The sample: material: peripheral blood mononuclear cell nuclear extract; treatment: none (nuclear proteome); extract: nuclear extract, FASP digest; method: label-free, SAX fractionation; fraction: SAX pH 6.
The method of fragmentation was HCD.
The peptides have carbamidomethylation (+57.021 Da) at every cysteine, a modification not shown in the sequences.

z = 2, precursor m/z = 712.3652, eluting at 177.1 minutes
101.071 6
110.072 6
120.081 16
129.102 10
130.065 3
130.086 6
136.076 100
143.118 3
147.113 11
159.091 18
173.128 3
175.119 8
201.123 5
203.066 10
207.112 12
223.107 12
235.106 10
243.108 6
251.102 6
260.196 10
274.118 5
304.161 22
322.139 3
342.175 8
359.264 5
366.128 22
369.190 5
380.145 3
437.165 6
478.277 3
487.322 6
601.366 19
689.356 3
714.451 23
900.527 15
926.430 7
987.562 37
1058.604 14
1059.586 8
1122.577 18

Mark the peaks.
147.113 y1 +K | 260.196 y2 +I | 359.264 y3 +V | 487.322 y5 +GA | 601.366 y6 +N | 714.451 y7 +I | 900.527 y8 +W | 987.562 y9 +S | 1058.604 y10 +A | 203.066 b2 +SD | 366.128 b3 +Y | 437.165 b4 +A | 129.102 y1-H2O | 130.086 y1-NH3 | 207.112 int YA-CO | 235.106 int YA | 243.108 int NGA | 274.118 int SW | 322.139 int YAS | 342.175 int NGAV | 136.076 imm. Y | 159.091 imm. W

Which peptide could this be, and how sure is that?
SDYASWINGAVIK
Confidence: almost certain

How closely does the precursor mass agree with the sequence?
Calculation gives m/z 712.3644, hence an error of +1.1 ppm.

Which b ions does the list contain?
b2, b3 and b4.

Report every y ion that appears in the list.
y1, y2, y3, y5, y6, y7, y8, y9 and y10.

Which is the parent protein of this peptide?
2,4-dienoyl-CoA reductase [(3E)-enoyl-CoA-producing], mitochondrial (DECR1, Q16698), residues 286 to 298.